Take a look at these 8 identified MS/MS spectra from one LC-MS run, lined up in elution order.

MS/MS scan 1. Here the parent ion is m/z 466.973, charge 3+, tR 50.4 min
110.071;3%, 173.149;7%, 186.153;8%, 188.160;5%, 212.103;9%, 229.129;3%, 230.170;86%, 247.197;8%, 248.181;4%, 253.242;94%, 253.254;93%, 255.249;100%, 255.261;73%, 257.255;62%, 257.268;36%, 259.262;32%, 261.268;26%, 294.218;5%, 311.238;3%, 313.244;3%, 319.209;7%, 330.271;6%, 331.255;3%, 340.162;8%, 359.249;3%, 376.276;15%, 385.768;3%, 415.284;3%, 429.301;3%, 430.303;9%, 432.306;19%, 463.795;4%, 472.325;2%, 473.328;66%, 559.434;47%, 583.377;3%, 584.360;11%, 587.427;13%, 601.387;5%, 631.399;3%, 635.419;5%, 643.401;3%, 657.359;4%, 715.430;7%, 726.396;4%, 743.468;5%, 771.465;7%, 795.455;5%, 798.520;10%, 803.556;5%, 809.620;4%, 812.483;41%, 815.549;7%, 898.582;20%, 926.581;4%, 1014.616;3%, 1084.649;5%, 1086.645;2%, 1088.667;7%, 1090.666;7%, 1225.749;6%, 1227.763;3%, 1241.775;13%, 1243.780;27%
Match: [TMT6plex]-K[TMT6plex]PGGAGPK[TMT6plex] (confident)
Cleavages seen: 5 of 7
Fragment matches: 212.103 = internal PGG | 230.170 = whole tag | 294.218 = b(1)^2 | 340.162 = internal PGGAG | 359.249 = y(1)-NH3 | 376.276 = y(1) | 463.795 = b(6)^2 | 473.328 = y(2) | 559.434 = a(1) | 583.377 = y(4)-H2O | 584.360 = y(4)-NH3 | 587.427 = b(1) | 601.387 = y(4) | 715.430 = y(6) | 795.455 = y(7)-NH3 | 798.520 = b(4) | 812.483 = y(7) | 898.582 = a(6) | 926.581 = b(6)

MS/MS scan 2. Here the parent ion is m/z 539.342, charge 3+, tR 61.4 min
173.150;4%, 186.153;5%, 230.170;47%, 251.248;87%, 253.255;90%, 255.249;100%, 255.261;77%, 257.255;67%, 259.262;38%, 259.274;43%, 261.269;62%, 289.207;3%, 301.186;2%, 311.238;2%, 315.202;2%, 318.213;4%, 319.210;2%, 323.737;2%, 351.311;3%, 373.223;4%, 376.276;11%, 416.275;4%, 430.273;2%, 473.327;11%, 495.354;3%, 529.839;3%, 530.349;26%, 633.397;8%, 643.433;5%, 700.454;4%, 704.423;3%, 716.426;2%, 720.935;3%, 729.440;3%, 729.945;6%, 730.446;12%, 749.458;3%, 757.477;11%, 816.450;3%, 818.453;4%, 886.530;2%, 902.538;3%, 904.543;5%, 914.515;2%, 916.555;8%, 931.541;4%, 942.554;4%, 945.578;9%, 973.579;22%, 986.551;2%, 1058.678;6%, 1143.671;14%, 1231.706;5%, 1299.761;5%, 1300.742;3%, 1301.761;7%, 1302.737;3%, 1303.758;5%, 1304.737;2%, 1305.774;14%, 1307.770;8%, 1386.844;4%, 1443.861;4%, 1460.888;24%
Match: [TMT6plex]-SK[TMT6plex]GQGGIGPK[TMT6plex] (probable)
Cleavages seen: 7 of 9
Fragment matches: 230.170 = whole tag | 289.207 = a(1) | 376.276 = y(1) | 430.273 = b(4)^2 | 473.327 = y(2) | 530.349 = y(3) | 643.433 = y(4) | 700.454 = y(5) | 757.477 = y(6) | 916.555 = b(5) | 942.554 = y(8) | 973.579 = b(6)

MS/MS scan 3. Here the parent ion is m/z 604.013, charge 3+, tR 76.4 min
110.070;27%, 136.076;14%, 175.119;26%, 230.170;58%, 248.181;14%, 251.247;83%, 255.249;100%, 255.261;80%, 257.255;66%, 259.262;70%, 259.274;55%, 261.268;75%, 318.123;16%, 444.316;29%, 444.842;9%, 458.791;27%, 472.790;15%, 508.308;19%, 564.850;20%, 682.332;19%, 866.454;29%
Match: [TMT6plex]-K[TMT6plex]GYHAIYAIC[Carbamidomethyl]R (probable)
Cleavages seen: 4 of 10
Fragment matches: 110.070 = immonium H | 136.076 = immonium Y | 175.119 = y(1) | 230.170 = whole tag | 318.123 = y(2)-NH3 | 472.790 = b(4)^2 | 508.308 = b(5)^2 | 564.850 = b(6)^2 | 682.332 = y(5) | 866.454 = y(7)

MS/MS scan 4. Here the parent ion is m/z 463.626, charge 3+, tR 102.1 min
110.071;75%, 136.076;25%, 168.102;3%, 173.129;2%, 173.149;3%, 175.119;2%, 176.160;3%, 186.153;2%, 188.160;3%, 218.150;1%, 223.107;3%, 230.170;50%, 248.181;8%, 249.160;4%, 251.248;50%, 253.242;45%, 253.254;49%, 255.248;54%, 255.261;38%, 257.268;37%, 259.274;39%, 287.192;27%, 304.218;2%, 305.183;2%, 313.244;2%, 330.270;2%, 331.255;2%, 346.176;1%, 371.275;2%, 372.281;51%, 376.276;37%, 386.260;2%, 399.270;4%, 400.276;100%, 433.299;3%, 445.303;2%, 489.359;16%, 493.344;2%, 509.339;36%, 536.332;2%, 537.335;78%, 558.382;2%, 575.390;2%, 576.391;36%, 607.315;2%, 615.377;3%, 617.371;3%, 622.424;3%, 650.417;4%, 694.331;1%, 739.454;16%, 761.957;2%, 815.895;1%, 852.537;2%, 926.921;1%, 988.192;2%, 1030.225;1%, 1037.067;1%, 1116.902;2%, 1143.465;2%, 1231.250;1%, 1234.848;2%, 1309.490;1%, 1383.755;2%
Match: [TMT6plex]-GIHLYSLK[TMT6plex] (confident)
Cleavages seen: 7 of 7
Fragment matches: 110.071 = immonium H | 136.076 = immonium Y | 230.170 = whole tag | 287.192 = b(1) | 372.281 = a(2) | 376.276 = y(1) | 400.276 = b(2) | 489.359 = y(2) | 509.339 = a(3) | 537.335 = b(3) | 558.382 = y(3)-H2O | 576.391 = y(3) | 622.424 = a(4) | 650.417 = b(4) | 739.454 = y(4) | 852.537 = y(5)

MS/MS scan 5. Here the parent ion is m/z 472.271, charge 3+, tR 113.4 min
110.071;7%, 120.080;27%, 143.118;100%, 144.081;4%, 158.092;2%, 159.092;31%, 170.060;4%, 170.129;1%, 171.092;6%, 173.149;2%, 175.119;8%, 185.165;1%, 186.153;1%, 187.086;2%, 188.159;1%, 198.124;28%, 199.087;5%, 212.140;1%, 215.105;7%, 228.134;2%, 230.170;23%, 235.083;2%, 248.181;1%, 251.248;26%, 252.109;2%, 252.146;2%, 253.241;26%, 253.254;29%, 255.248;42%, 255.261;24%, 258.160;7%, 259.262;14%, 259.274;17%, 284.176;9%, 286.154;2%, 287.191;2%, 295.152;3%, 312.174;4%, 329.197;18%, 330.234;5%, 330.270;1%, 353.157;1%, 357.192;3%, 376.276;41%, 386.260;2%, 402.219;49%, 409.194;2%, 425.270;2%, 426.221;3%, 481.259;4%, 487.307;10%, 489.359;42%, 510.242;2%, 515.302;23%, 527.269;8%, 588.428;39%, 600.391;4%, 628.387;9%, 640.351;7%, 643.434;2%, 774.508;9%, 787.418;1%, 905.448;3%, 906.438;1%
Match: [TMT6plex]-GDLLFLTNHR (confident)
Cleavages seen: 9 of 9
Fragment matches: 110.071 = immonium H | 120.080 = immonium F | 158.092 = y(1)-NH3 | 175.119 = y(1) | 230.170 = whole tag | 287.191 = b(1) | 295.152 = y(2)-NH3 | 312.174 = y(2) | 353.157 = internal TNH | 402.219 = b(2) | 409.194 = y(3)-NH3 | 426.221 = y(3) | 487.307 = a(3) | 510.242 = y(4)-NH3 | 515.302 = b(3) | 527.269 = y(4) | 600.391 = a(4) | 628.387 = b(4) | 640.351 = y(5) | 787.418 = y(6)

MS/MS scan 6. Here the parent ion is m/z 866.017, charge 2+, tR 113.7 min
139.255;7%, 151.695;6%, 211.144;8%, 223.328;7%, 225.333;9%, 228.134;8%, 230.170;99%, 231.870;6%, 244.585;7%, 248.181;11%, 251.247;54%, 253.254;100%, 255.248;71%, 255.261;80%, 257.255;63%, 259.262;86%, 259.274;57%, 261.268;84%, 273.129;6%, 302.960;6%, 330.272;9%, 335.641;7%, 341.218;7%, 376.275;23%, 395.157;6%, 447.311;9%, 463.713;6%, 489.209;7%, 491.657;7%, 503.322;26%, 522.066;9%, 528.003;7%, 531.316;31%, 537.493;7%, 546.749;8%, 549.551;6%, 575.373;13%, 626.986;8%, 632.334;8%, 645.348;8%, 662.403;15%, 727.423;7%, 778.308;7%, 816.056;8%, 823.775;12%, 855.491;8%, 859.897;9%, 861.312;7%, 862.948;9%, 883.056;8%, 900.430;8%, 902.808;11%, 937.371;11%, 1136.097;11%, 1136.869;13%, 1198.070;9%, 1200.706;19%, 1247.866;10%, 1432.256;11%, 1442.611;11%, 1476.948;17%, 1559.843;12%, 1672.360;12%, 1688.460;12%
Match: [Acetyl]-MK[TMT6plex]PLNITSQAK[TMT6plex] (probable)
Cleavages seen: 6 of 10
Fragment matches: 230.170 = whole tag | 376.275 = y(1) | 447.311 = y(2) | 503.322 = a(2) | 531.316 = b(2) | 575.373 = y(3) | 662.403 = y(4) | 855.491 = b(5) | 1200.706 = y(9)

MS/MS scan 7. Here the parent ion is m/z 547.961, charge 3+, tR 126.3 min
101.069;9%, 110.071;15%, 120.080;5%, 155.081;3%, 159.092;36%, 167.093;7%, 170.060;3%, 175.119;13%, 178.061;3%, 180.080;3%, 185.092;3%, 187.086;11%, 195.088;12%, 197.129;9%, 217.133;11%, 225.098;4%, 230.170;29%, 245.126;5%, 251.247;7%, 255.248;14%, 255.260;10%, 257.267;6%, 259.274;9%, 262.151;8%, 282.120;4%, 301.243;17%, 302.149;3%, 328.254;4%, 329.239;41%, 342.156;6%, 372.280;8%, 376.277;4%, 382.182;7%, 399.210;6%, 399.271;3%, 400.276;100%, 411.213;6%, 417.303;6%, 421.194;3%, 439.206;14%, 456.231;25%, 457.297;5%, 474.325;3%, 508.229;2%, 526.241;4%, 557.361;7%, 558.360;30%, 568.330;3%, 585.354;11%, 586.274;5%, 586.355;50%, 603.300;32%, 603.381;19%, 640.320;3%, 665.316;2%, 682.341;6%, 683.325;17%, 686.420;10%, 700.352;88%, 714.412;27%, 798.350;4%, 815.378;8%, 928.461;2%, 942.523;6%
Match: [TMT6plex]-VAWQIDPFGHSR (confident)
Cleavages seen: 11 of 11
Fragment matches: 101.069 = immonium Q | 110.071 = immonium H | 120.080 = immonium F | 159.092 = immonium W | 167.093 = internal GH-CO | 175.119 = y(1) | 195.088 = internal GH | 225.098 = internal HS | 230.170 = whole tag | 245.126 = y(2)-NH3 | 262.151 = y(2) | 282.120 = internal GHS | 301.243 = a(1) | 302.149 = internal PFG | 329.239 = b(1) | 342.156 = internal FGH | 372.280 = a(2) | 382.182 = y(3)-NH3 | 399.210 = y(3) | 400.276 = b(2) | 439.206 = y(4)-NH3 | 456.231 = y(4) | 526.241 = internal PFGHS | 558.360 = a(3) | 586.274 = y(5)-NH3 | 586.355 = b(3) | 603.300 = y(5) | 682.341 = y(6)-H2O | 683.325 = y(6)-NH3 | 686.420 = a(4) | 700.352 = y(6) | 714.412 = b(4) | 798.350 = y(7)-NH3 | 815.378 = y(7) | 928.461 = y(8) | 942.523 = b(6)

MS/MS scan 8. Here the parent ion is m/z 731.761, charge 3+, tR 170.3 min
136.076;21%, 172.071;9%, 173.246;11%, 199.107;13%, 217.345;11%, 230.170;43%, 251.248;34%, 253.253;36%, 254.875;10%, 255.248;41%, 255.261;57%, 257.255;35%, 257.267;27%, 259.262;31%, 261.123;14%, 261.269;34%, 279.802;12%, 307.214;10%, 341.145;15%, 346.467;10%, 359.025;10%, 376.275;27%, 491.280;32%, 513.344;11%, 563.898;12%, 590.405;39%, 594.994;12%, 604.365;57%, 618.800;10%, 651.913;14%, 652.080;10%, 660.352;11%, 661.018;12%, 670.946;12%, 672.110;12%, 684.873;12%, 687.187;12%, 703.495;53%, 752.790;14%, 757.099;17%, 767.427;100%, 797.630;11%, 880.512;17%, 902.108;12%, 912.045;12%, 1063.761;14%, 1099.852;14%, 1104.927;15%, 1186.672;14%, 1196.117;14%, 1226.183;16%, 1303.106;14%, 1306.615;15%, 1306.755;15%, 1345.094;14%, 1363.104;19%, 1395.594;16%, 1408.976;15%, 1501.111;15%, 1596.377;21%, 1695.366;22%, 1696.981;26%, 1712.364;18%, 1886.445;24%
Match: [TMT6plex]-NFLYINPENGVITLK[TMT6plex] (confident)
Cleavages seen: 7 of 14
Fragment matches: 136.076 = immonium Y | 230.170 = whole tag | 341.145 = internal NPE | 376.275 = y(1) | 491.280 = b(2) | 590.405 = y(3) | 604.365 = b(3) | 703.495 = y(4) | 767.427 = b(4) | 880.512 = b(5)

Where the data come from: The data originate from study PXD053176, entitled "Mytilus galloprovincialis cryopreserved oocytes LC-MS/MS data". The specimen is from Mytilus galloprovincialis. The sample: material: oocytes; multiplexed conditions: seawater control, DMSO 1.5 M, ethylene glycol 1.5 M, each cryoprotectant with flash freezing or monitored slow freezing; fraction: 7. Protease for the digest: trypsin. The mass spectrometer used for acquisition was LTQ Orbitrap Elite.